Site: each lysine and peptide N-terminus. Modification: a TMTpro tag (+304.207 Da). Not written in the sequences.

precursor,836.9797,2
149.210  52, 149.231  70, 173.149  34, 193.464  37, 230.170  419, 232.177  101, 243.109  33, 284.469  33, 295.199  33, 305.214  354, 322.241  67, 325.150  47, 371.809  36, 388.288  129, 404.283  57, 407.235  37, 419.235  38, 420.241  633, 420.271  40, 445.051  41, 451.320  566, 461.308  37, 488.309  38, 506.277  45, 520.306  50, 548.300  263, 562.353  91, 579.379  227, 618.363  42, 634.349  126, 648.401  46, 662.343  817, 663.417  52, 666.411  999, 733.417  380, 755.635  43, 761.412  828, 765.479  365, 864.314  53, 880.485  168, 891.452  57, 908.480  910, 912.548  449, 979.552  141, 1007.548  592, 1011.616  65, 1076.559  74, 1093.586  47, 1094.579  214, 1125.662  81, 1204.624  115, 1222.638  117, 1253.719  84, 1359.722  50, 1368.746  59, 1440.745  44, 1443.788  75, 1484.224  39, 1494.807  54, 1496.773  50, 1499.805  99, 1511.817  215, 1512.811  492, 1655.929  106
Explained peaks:
451.320	y1 +K
579.379	y2 +Q
666.411	y3 +S
765.479	y4 +V
912.548	y5 +F
1011.616	y6 +V
1125.662	y7 +N
1253.719	y8 +Q
420.241	b1 +D
548.300	b2 +Q
662.343	b3 +N
761.412	b4 +V
908.480	b5 +F
1007.548	b6 +V
1094.579	b7 +S
1222.638	b8 +Q
562.353	y2-NH3
648.401	y3-H2O
618.363	y8-H2O 2+
891.452	b5-NH3
1204.624	b8-H2O
520.306	a2
634.349	a3
733.417	a4
880.485	a5
979.552	a6
243.109	internal-QN
305.214	cleaved tag
ID: DQNVFVSQK
Confidence: firm
Could also be: none in contention
Modifications: only the fixed ones
Calculated monoisotopic mass: 1671.9441 Da
Precursor error: +0.4 ppm
Matched intensity: 75%
Cleavages seen: 8 of 8
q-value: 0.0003
Source protein: Collagen alpha-3(VI) chain (Col6a3, E9PWQ3)
Organism: Mus musculus
Precursor neutral mass: 1671.945 Da
Order taken from the database: none

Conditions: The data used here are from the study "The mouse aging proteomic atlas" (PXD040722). The specimen is from Mus musculus. Recorded for this sample: strain: C57BL/6J; genotype: wild type; mixed in run: ages 6, 15, 24 and 30 months. Enzyme used for proteolysis: trypsin. Acquisition was done on Orbitrap Fusion Lumos.